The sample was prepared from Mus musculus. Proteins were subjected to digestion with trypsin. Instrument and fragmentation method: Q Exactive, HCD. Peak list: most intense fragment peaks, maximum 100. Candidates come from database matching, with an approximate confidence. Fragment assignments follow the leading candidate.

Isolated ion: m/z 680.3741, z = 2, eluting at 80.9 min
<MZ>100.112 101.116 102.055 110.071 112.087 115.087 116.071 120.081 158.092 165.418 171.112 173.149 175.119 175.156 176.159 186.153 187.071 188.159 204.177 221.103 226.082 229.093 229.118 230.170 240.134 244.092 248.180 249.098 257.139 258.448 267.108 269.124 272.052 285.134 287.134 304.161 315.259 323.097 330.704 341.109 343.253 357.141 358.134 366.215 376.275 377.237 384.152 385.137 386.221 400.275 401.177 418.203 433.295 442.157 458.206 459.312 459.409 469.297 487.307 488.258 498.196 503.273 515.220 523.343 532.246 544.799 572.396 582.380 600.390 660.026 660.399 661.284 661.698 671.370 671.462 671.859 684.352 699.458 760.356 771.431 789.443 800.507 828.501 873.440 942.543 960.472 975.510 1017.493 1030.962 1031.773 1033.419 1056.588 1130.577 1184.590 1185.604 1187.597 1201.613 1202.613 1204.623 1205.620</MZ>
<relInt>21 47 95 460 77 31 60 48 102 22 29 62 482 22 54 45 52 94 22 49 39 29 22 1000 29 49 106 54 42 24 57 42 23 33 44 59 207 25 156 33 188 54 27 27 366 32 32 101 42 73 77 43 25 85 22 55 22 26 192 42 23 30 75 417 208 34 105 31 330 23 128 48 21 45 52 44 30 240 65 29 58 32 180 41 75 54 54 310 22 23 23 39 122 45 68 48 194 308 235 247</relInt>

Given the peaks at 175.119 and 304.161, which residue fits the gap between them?
For a gap of 129.042, the match is glutamate (E), with residue mass 129.043.

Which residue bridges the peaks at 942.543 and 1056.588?
The match is asparagine (N): gap 114.045, residue mass 114.043.

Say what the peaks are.
175.119 (y1 +R), 304.161 (y2 +E), 418.203 (y3 +N), 532.246 (y4 +N), 661.284 (y5 +E), 760.356 (y6 +V), 873.440 (y7 +L), 960.472 (y8 +S), 1017.493 (y9 +G), 343.253 (b1 +(tmt)-L), 400.275 (b2 +G), 487.307 (b3 +S), 600.390 (b4 +L), 699.458 (b5 +V), 828.501 (b6 +E), 942.543 (b7 +N), 1056.588 (b8 +N), 158.092 (y1-NH3), 287.134 (y2-NH3), 401.177 (y3-NH3), 515.220 (y4-NH3), 469.297 (b3-H2O), 582.380 (b4-H2O), 315.259 (a1), 459.312 (a3), 572.396 (a4), 671.462 (a5), 800.507 (a6), 671.370 (p-H2O^2), 671.859 (p-NH3^2), 358.134 (internal ENN), 102.055 (imm. E), 112.087 (imm. R-NH3), 230.170 (tag ion)

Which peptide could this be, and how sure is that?
(tmt)-LGSLVENNER [very high]